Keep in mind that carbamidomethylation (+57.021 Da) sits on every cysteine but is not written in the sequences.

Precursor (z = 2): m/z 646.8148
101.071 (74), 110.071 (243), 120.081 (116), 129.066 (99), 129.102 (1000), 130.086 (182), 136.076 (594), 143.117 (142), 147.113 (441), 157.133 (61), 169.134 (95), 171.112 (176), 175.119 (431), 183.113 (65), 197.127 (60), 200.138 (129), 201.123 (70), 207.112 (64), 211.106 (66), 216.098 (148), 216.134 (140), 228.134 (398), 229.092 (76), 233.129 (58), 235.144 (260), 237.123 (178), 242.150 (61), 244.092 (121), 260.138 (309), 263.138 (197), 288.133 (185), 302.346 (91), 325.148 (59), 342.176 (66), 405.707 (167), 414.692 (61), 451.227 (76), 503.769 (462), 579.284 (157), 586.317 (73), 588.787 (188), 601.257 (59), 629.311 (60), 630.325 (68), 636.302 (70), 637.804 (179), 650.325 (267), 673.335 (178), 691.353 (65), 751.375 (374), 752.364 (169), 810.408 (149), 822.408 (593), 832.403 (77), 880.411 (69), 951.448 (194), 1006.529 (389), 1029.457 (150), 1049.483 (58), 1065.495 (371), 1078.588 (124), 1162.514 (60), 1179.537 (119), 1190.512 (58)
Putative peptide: INNEATAQFER
Chance of being right: 0.99
Alternatives: -
Error: -0.5 ppm; Bonds covered: 9 of 10; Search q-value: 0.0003; Order not shown by the fragments: F9-E10
Interpreted peaks: 101.07 immonium Q, 120.08 immonium F, 175.12 y1, 200.14 a2, 211.11 b2-NH3, 228.13 b2, 325.15 b3-NH3, 342.18 b3, 451.23 y3, 579.28 y4, 637.80 parent-H2O²⁺, 650.33 y5, 751.38 y6, 822.41 y7, 951.45 y8, 1065.50 y9, 1162.51 y10-NH3, 1179.54 y10

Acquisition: The protease here was trypsin.